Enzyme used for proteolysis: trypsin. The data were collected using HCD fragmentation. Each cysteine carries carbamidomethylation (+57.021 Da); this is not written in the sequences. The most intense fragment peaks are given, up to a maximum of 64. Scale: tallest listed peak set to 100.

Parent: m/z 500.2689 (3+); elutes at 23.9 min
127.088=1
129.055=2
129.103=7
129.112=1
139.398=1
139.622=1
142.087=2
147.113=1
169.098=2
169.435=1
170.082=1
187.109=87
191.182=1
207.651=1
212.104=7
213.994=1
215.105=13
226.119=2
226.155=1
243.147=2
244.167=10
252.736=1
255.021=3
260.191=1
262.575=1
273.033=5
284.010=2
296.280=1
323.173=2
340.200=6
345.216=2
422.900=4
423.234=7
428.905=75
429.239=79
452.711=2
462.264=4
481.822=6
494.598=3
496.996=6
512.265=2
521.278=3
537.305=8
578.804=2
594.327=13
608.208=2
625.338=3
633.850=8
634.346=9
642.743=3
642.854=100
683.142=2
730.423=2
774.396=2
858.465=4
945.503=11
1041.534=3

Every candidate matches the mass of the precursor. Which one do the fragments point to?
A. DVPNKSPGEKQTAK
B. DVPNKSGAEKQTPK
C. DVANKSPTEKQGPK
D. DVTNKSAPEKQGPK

Option B.

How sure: 99%
Explained peaks: y1 (147.11), y2 (244.17), y3 (345.22), y6 (730.42), y8 (858.47), y9 (945.50), y10^2+ (537.31), y11^2+ (594.33), y12^2+ (642.85), y12^3+ (428.91), b2 (215.11), y1-H2O (129.10), y2-H2O (226.16), y12-H2O^2+ (633.85), y12-NH3^2+ (634.35), a2 (187.11), precursor-NH3^3+ (494.60), int PN (212.10), int NK (243.15), int PNK (340.20), y12^3+ M+1 (429.24)